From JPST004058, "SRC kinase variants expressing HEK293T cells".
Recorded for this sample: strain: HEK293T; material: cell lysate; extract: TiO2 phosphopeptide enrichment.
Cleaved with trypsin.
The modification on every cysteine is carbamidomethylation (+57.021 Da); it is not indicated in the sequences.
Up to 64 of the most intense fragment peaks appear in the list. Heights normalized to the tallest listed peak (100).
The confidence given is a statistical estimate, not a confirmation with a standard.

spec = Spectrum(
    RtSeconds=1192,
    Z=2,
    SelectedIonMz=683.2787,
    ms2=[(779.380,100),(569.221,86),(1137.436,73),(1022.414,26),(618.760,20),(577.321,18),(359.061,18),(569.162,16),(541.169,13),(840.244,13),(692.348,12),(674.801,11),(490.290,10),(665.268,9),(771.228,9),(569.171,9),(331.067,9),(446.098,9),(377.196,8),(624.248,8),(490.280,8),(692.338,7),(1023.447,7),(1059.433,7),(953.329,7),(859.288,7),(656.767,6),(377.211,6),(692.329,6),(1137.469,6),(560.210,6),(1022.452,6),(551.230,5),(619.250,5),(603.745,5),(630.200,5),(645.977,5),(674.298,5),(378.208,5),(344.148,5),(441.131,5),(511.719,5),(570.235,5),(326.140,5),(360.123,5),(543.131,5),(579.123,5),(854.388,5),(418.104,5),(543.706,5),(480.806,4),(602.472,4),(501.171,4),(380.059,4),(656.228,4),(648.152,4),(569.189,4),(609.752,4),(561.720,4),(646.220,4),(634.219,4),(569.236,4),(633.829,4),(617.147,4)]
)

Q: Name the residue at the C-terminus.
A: Lysine, written K.

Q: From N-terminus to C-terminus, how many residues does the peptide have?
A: 11 amino acid residues.

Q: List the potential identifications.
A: EVDY[Phospho]SDSLTEK
Est. probability: 0.99
Also possible: nothing close

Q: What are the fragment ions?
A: {"b3-18": 326.140, "b3": 344.148, "internal-DY[Phospho]S": 446.098, "y4": 490.290, "y9-18^2": 560.210, "b4-18": 569.162, "y9^2": 569.221, "y5": 577.321, "y10-18^2": 609.752, "y10^2": 618.760, "y6": 692.348, "b6-18": 771.228, "y7": 779.380, "y8": 1022.414, "y9": 1137.436}

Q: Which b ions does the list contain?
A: b3.

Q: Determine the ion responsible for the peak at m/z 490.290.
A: Ion: y4. m/z: 490.290. Corresponds to the last 4 residues (LTEK), charge 1+.

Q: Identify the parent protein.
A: SWI/SNF-related matrix-associated actin-dependent regulator of chromatin subfamily A member 4 (SMARCA4, P51532), residues 1376 to 1386.

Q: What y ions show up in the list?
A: y4, y5, y6, y7, y8, y9 and y10.